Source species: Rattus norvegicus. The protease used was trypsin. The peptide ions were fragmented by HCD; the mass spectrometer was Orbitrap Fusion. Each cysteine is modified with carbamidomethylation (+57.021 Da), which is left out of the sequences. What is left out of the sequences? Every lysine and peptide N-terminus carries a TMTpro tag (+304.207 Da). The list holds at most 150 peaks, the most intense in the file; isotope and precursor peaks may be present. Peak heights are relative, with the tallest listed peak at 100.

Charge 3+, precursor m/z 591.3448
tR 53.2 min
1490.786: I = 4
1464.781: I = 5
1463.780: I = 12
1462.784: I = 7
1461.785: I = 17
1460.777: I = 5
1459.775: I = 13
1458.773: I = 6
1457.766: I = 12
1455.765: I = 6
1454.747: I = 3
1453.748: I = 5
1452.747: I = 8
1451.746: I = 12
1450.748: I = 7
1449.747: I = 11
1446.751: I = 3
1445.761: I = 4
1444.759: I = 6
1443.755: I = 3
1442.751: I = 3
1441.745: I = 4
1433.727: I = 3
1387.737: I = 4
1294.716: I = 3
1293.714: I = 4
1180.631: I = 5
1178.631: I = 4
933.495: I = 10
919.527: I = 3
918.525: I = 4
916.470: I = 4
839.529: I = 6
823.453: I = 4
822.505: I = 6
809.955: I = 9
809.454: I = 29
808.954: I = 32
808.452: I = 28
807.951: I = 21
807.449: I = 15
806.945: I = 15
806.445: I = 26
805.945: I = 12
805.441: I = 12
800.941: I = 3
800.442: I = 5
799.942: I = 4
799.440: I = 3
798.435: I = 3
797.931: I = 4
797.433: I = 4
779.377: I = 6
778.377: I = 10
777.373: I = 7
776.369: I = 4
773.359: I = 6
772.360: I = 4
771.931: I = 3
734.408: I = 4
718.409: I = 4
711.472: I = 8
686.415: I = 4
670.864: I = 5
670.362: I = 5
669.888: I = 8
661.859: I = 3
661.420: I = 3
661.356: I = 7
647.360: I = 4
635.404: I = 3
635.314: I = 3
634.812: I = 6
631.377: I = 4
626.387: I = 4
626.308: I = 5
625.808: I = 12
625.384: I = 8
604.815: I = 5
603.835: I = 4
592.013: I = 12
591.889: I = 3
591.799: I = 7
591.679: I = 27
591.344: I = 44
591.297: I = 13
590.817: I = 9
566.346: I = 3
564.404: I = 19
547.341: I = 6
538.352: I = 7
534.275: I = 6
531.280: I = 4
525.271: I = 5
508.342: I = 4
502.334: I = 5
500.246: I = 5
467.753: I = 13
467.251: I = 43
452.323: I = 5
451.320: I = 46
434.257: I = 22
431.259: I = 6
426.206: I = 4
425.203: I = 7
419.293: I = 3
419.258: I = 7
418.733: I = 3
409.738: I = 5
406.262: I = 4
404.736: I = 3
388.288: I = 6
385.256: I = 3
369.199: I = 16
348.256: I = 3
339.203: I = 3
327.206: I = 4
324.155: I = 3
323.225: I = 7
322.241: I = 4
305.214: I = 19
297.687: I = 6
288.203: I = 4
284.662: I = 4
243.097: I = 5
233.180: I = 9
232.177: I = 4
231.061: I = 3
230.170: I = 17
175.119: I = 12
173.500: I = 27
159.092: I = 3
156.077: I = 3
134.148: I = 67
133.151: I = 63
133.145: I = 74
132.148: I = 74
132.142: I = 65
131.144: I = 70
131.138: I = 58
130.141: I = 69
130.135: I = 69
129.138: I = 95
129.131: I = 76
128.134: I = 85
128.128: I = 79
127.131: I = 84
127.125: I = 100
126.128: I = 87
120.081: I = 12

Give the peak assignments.
- y1, 451.320
- y2, 564.404
- y3, 711.472
- y4, 839.529
- y8++, 669.888
- b1, 434.257
- b2, 547.341
- b4++, 409.738
- b5, 933.495
- b5++, 467.251
- b6++, 531.280
- b7++, 604.815
- b8++, 661.356
- y4-NH3, 822.505
- b3-NH3, 686.415
- b5-NH3, 916.470
- a1, 406.262
- precursor+++, 591.344
- LRDD internal, 500.246
- imm. F, 120.081
- cleaved tag, 305.214
- reporter ion, 126.128
- reporter ion, 127.125
- reporter ion, 127.131
- reporter ion, 128.128
- reporter ion, 128.134
- reporter ion, 129.131
- reporter ion, 129.138
- reporter ion, 130.135
- reporter ion, 130.141
- reporter ion, 131.138
- reporter ion, 131.144
- reporter ion, 132.142
- reporter ion, 132.148
- reporter ion, 133.145
- reporter ion, 133.151
- reporter ion, 134.148
- y1 isotope, 452.323
- b5++ isotope, 467.753
- precursor+++ isotope, 591.679
- precursor+++ 2nd isotope, 592.013
- b8++ isotope, 661.859

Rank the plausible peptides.
ELRDDQFLK (99%)

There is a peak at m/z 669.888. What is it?
m/z 669.888 is due to y8++, that is, the last 8 residues (LRDDQFLK), charge 2+.